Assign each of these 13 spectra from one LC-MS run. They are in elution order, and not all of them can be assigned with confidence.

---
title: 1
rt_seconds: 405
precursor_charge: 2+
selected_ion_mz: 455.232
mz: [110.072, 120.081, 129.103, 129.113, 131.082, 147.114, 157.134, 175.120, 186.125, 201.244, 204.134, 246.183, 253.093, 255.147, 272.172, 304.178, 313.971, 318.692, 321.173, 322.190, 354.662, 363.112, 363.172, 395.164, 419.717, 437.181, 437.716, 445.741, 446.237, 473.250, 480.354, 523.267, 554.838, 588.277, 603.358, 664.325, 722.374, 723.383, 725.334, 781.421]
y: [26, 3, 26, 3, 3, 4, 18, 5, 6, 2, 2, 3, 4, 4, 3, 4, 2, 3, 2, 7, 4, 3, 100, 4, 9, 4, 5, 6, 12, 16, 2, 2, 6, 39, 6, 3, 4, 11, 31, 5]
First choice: AIHDNSPR
Reliability: probable
Formula: C37H60N14O13
Explained peaks: 363.172: y6 2+; 588.277: y5; 725.334: y6; 110.072: immonium H; 157.134: a2; 473.250: y4; 419.717: y7 2+; 322.190: b3; 175.120: y1; 253.093: internal HD; 255.147: y2-NH3; 354.662: y6-NH3 2+; 304.178: b3-H2O; 129.113: immonium R; 272.172: y2

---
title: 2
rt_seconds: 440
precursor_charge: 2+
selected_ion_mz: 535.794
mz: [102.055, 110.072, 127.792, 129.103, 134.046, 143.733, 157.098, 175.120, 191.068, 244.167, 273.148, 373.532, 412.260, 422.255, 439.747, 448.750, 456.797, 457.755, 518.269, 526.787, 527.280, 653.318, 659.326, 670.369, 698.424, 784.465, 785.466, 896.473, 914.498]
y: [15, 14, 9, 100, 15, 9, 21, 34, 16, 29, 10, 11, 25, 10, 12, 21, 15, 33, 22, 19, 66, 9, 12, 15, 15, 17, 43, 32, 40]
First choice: GVESGKTPAPK
Reliability: favoured
Explained peaks: 129.103: a2; 527.280: prec-NH3 2+; 785.466: y8; 914.498: y9; 457.755: y9 2+; 244.167: y2; 412.260: y4; 448.750: y9-H2O 2+; 157.098: b2; 526.787: prec-H2O 2+; 102.055: immonium E; 698.424: y7

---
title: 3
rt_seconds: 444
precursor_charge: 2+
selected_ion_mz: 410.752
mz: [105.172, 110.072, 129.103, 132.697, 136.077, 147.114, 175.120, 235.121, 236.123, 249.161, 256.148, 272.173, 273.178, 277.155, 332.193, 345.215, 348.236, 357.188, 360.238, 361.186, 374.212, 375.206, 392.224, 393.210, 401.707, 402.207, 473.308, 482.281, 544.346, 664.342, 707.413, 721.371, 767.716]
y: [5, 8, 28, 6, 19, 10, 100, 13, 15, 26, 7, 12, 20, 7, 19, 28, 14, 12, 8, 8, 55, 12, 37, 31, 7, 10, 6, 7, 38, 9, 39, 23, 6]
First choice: IYAKPTK
Reliability: probable
Formula: C39H65N9O10
Explained peaks: 707.413: y6; 544.346: y5; 345.215: y3; 129.103: y1-H2O; 249.161: a2; 136.077: immonium Y; 147.114: y1; 277.155: b2; 473.308: y4

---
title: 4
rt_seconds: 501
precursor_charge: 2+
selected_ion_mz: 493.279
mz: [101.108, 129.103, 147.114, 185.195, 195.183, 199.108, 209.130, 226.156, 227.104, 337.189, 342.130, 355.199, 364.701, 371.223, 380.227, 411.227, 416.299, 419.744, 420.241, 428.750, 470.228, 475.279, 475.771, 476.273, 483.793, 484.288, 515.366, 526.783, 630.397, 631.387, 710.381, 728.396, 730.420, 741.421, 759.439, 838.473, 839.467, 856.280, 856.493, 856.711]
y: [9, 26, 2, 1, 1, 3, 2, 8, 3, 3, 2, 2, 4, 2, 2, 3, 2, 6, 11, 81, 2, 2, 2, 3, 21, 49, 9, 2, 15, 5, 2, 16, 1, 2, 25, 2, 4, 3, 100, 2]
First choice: unassigned

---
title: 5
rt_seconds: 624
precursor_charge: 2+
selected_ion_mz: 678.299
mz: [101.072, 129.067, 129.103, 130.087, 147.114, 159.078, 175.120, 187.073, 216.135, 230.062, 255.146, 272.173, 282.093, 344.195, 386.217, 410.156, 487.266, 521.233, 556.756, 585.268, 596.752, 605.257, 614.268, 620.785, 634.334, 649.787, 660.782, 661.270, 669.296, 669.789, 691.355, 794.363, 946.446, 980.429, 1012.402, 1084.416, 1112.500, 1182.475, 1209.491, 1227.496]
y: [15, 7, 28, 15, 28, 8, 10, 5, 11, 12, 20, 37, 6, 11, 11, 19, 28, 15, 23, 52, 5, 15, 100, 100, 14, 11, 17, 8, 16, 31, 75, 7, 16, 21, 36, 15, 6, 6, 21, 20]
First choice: no reliable match

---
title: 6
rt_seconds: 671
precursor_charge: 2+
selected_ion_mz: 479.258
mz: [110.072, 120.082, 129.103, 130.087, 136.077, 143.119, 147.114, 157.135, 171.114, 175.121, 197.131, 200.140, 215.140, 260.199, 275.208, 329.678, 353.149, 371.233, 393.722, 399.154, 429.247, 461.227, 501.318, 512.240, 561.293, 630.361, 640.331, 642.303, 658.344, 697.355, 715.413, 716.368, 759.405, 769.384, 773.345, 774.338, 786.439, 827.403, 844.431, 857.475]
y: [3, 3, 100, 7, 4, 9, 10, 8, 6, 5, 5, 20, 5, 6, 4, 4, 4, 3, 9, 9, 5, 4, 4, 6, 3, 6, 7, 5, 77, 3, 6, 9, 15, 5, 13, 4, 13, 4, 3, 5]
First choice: no confident match

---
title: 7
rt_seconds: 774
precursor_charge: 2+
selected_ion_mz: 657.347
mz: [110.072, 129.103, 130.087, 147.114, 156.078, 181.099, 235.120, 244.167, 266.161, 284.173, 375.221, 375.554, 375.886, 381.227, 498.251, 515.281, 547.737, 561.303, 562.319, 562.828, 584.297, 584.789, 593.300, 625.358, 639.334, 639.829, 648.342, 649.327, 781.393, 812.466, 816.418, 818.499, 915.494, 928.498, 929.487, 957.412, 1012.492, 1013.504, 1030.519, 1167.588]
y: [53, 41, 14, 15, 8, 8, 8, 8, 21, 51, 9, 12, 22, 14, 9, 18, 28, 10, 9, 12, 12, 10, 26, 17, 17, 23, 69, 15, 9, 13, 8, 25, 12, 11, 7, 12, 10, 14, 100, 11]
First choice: QM[Oxidation]VRWVVDHK
Reliability: favoured
Runners-up: QMVRW[Oxidation]VVDHK (outside chance)
Explained peaks (first sequence): 1030.519: b8; 648.342: prec-H2O 2+; 110.072: immonium H; 284.173: y2; 129.103: y1-H2O; 266.161: y2-H2O; 147.114: y1; 1013.504: b8-NH3; 130.087: y1-NH3; 915.494: b7; 584.297: b9 2+; 1167.588: b9; 816.418: b6

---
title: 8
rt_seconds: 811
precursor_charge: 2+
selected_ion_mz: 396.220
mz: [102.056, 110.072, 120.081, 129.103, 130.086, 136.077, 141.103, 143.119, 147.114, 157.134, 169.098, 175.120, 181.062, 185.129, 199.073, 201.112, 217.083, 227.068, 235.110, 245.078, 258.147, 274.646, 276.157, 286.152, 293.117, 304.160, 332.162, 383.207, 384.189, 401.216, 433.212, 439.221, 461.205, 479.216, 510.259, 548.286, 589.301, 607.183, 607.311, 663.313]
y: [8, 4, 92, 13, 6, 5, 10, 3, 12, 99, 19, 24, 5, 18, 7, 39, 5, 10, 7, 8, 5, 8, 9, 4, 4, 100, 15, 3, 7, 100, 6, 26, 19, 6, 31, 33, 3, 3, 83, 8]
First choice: AIPAYEK
Reliability: probable
Formula: C37H58N8O11
Explained peaks: 304.160: y5 2+; 157.134: a2; 607.311: y5; 510.259: y4; 439.221: y3; 461.205: internal PAYE; 169.098: internal PA; 185.129: b2; 332.162: internal PAY; 129.103: y1-H2O; 147.114: y1; 141.103: internal PA-CO; 276.157: y2; 102.056: immonium E; 235.110: internal AY; 130.086: y1-NH3; 136.077: immonium Y; 258.147: y2-H2O; 293.117: internal YE; 589.301: y5-H2O

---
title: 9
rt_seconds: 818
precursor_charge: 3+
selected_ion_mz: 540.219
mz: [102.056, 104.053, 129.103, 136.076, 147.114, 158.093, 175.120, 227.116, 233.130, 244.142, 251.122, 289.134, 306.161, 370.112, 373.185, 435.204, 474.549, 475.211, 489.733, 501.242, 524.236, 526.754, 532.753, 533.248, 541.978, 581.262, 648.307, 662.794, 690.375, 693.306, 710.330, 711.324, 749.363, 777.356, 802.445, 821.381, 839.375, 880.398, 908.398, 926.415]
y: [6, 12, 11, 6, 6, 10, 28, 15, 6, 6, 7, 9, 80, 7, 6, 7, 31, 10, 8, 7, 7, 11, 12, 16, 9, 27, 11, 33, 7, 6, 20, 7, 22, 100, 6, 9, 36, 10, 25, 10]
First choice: not identified

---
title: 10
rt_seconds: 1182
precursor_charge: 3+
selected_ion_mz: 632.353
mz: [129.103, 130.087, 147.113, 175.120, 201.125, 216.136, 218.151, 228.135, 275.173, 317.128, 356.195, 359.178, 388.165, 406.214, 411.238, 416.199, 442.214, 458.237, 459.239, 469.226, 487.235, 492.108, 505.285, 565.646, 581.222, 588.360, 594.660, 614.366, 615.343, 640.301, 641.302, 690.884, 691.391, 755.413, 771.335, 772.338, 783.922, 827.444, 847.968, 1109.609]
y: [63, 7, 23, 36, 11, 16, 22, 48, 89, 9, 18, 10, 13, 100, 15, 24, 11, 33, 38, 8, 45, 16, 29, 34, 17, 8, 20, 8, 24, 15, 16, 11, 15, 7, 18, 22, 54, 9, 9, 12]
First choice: LSKGELAVAVTPRDPADR
Reliability: probable
Formula: C81H139N25O27
Explained peaks: 783.922: y15 2+; 175.120: y1; 565.646: y16 3+; 458.237: y4; 594.660: y17 3+; 691.391: y13 2+ 13C; 690.884: y13 2+; 201.125: b2; 847.968: y16 2+; 755.413: y14 2+

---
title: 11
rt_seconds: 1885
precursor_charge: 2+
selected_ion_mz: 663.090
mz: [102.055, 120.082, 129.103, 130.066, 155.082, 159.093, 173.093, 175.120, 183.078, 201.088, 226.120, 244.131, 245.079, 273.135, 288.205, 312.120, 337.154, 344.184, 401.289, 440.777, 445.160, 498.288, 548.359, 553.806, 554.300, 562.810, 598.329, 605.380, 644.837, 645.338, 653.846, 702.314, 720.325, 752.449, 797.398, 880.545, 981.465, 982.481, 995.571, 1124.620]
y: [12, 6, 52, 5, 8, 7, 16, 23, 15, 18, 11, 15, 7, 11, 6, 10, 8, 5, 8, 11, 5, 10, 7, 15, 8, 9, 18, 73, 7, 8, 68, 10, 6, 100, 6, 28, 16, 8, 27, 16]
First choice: none found
Seems to contain ions of: EAEDKFGFLLR, 2+, precursor 662.85. Ions: 175.120: y1; 201.088: b2; 288.205: y2; 401.289: y3; 445.160: b4; 548.359: y4; 605.380: y5; 720.325: b6; 752.449: y6; 880.545: y7; 995.571: y8

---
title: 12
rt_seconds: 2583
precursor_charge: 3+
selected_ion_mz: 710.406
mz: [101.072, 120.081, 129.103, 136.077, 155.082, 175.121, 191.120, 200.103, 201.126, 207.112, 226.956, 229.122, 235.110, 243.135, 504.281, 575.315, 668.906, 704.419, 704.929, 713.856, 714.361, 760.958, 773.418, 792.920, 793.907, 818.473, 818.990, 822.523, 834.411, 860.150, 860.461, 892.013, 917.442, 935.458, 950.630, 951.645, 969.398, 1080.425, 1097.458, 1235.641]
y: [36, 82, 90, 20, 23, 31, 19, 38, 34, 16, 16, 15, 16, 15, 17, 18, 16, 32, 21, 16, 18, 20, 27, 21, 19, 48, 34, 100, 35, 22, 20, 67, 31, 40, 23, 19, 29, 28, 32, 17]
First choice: GAAFFDLASAEVKPGGIPLLR
Reliability: probable
Formula: C99H157N25O27
Explained peaks: 822.523: y8; 120.081: immonium F; 892.013: y17 2+; 818.473: y16 2+; 200.103: b3; 101.072: a2; 704.419: y14 2+; 175.121: y1; 155.082: internal PG; 950.630: y9; 760.958: y15 2+; 668.906: y13 2+

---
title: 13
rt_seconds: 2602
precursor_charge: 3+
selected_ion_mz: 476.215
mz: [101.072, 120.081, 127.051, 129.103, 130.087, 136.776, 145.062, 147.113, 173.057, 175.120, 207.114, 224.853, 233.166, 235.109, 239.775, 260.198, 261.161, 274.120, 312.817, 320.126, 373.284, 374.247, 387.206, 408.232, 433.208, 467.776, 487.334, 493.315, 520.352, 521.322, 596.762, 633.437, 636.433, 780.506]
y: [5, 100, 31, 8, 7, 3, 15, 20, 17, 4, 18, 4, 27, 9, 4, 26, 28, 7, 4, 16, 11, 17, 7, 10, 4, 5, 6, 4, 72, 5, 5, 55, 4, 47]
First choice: no peptide assigned

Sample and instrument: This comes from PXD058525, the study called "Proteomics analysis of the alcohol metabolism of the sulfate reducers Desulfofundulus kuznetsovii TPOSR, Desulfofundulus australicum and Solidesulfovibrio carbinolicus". Sample details: material: cells; genotype: wild type; treatment: electron donor: methanol; dose: 20 mM; medium: sulfate basal medium with cobalt and vitamin B12; time: mid-exponential phase. Cleaved with trypsin. Instrument: Orbitrap Exploris 480 (fragmentation by HCD).